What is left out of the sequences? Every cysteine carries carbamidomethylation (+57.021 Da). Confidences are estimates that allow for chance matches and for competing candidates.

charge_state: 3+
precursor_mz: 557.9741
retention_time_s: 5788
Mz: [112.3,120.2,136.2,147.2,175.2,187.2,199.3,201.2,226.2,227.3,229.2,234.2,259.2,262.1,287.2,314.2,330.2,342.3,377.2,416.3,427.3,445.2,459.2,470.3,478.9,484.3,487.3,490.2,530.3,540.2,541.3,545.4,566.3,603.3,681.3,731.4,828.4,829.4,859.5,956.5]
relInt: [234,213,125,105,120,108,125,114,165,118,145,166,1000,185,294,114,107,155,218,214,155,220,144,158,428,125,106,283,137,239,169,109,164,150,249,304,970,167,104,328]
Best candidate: NFDLILPQWELGVK
P(correct): 99%
Formula: C80H122N18O21 | Calculated monoisotopic mass: 1670.9032 Da | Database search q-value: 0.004
What each peak is: y8^2+ at 478.9 | y8 at 956.5 | y6 at 731.4 | b4 at 490.2 | b3 at 377.2 | y4 at 416.3 | imm. F at 120.2 | b2 at 262.1 | a2 at 234.2 | b5 at 603.3 | y2-NH3 at 229.2 | y5 at 545.4 | y1 at 147.2 | y7 at 859.5

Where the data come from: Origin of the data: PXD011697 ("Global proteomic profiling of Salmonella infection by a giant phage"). Sample conditions: organism: Salmonella enterica serovar Typhimurium; material: cells; medium: M9CA medium with glucose. The digest was prepared with trypsin. MS instrument: Orbitrap Fusion Lumos. Fragment tolerance: 0.5 m/z.